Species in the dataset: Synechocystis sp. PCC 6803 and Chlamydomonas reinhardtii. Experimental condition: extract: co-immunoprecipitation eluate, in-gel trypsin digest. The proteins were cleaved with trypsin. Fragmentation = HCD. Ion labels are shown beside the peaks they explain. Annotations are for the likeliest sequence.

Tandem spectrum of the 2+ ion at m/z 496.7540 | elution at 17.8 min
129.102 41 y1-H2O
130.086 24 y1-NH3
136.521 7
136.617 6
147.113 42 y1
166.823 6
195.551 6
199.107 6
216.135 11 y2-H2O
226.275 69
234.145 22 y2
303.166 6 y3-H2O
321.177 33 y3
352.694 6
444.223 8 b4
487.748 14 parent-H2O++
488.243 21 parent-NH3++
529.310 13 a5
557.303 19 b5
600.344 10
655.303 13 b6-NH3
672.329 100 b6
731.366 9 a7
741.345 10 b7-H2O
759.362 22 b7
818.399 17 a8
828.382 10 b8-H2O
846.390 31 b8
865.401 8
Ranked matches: {"RTEGIDSSK": "near certain, 99%"}
Chemical formula: C39H69N13O17
Share of listed intensity explained: 79%
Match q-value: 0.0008
Protein match: DNA-directed RNA polymerase subunit beta'' (rpoC2, Q7PCJ6)
Measured neutral mass: 991.493 Da